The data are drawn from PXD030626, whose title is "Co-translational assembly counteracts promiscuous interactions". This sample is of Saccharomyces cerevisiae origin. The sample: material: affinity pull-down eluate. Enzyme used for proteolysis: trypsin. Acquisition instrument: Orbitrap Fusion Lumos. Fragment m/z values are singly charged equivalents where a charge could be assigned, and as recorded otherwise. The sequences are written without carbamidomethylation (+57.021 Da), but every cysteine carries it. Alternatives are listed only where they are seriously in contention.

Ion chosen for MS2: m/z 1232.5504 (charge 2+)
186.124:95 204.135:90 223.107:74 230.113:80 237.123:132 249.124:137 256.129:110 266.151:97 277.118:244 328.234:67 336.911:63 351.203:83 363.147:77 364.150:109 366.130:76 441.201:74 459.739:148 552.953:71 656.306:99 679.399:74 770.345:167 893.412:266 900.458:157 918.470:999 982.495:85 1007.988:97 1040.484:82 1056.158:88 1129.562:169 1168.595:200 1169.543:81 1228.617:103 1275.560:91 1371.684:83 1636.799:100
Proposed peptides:
1) FESYDADSGTYVFIVNHAAEQT: fairly high, 90%
Modifications: none; Formula: C110H154N26O39; Monoisotopic mass: 2463.0866 Da; Mass error: -0.2 ppm; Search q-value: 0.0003; Taxon: Saccharomyces cerevisiae; Measured neutral mass: 2463.086 Da
Interpreted peaks: 230.113 -> y_2-18, 249.124 -> a_2, 277.118 -> b_2, 364.150 -> b_3, 366.130 -> int. SYD, 656.306 -> y_6, 770.345 -> y_7, 982.495 -> y_9, 1129.562 -> y_10, 1636.799 -> y_15